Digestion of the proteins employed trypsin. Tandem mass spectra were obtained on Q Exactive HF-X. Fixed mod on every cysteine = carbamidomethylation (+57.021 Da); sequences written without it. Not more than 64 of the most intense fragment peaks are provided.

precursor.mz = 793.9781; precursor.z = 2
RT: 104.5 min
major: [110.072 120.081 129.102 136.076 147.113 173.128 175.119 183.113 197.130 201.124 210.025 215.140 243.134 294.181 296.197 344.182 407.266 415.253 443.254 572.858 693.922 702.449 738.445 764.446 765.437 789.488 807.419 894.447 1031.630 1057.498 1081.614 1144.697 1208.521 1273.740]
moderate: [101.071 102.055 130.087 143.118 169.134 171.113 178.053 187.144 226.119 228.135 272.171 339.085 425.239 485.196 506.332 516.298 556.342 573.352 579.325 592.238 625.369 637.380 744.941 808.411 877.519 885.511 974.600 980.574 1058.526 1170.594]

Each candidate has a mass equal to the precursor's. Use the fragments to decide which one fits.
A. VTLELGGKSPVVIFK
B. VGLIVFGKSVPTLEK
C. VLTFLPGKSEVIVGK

A: VTLELGGKSPVVIFK.

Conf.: secure, 99%
Marked peaks: {"y1+": 147.113, "y2+": 294.181, "y3+": 407.266, "y4+": 506.332, "y6+": 702.449, "y7+": 789.488, "y9+": 974.600, "y10+": 1031.630, "y11+": 1144.697, "y11++": 572.858, "y12+": 1273.740, "y12++": 637.380, "y13++": 693.922, "b2+": 201.124, "b4+": 443.254, "b5+": 556.342, "b9+": 885.511, "b11+": 1081.614, "y1-H2O+": 129.102, "y1-NH3+": 130.087, "b2-H2O+": 183.113, "b3-H2O+": 296.197, "b4-H2O+": 425.239, "a2+": 173.128, "a4+": 415.253, "internal-LG-CO": 143.118, "internal-PV-CO": 169.134, "internal-LG": 171.113, "internal-TL-CO": 187.144, "internal-PV": 197.130, "internal-TL": 215.140, "internal-LGG": 228.135, "internal-LE": 243.134, "internal-TLE": 344.182, "immonium E": 102.055, "immonium F": 120.081}